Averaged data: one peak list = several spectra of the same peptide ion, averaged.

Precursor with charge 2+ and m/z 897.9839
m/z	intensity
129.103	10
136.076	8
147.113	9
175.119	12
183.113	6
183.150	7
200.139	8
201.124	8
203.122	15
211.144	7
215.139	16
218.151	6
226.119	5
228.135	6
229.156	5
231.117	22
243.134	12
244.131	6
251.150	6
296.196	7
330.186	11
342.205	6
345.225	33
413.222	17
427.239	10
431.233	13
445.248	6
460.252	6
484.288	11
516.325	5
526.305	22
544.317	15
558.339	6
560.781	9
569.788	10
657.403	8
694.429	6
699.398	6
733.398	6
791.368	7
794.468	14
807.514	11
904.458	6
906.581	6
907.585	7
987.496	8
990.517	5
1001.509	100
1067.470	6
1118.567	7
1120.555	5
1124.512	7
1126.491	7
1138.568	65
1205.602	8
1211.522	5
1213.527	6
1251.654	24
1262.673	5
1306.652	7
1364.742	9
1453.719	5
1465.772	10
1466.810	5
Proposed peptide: MVVTLIHPIAMD(+14.02)DGLR
Match confidence: 0.95
Not ruled out: MVVTLIHPIAMDD(+14.02)GLR (0.05)
The doubt is over which residue is modified.
PTMs: methylation on D12; Calculated monoisotopic mass: 1793.9532 Da; Explained intensity: 67%; Residues the ladder does not order: M1-V2, A10-D12, G14-L15
Fragment annotation (first sequence): 175.119 [y1 +R] | 345.225 [y3 +GL] | 460.252 [y4 +D] | 791.368 [y7 +AMD(+14.02)] | 904.458 [y8 +I] | 1001.509 [y9 +P] | 1138.568 [y10 +H] | 569.788 [y10++] | 1251.654 [y11 +I] | 1364.742 [y12 +L] | 1465.772 [y13 +T] | 733.398 [y13++] | 231.117 [b2 +MV] | 330.186 [b3 +V] | 431.233 [b4 +T] | 544.317 [b5 +L] | 657.403 [b6 +I] | 794.468 [b7 +H] | 1120.555 [y10-H2O] | 560.781 [y10-H2O++] | 413.222 [b4-H2O] | 526.305 [b5-H2O] | 203.122 [a2] | 516.325 [a5] | 183.113 [VT-H2O internal] | 183.150 [PI-CO internal] | 201.124 [VT internal] | 211.144 [PI internal] | 215.139 [TL internal] | 251.150 [IH internal]

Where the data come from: The sample derives from Escherichia coli. Peptides were fragmented with HCD.